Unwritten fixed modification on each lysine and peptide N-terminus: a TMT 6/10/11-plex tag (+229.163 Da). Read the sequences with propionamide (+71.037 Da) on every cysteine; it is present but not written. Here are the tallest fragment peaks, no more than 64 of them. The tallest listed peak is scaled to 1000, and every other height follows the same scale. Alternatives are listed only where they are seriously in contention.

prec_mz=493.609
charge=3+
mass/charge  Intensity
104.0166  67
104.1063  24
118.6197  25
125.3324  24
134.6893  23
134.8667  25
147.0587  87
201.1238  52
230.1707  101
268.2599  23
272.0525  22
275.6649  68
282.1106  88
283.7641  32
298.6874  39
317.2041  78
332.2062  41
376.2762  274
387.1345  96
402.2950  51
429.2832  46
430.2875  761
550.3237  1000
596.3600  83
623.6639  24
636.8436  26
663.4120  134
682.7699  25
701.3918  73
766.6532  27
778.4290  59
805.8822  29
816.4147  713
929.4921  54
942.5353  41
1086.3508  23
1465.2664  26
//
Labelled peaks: 376.2762 y1; 550.3237 y2; 275.6649 y2^2+; 663.4120 y3; 332.2062 y3^2+; 778.4290 y4; 317.2041 b1; 430.2875 b2; 701.3918 b4; 816.4147 b5; 929.4921 b6; 402.2950 a2; 387.1345 internal-PCD; 230.1707 intact tag
Top candidate: SLPCDICK (confidence 0.99)
Explained intensity: 80%
Bond coverage: 6 of 7
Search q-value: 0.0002
Source protein: Prosaposin (Psap, Q61207)
Measured neutral mass: 1477.805 Da
Order taken from the database: P3-C4

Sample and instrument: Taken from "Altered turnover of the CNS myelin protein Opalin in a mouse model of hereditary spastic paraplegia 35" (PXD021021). The biological material was derived from Mus musculus. Experimental condition: material: brain myelin; mixed conditions: wild type and FA2H knockout at 6, 13 and 17 months. Digestion: trypsin. Instrument for these spectra: LTQ Orbitrap Velos. Processing: isotope clusters collapsed and converted to charge 1; other peaks left as measured.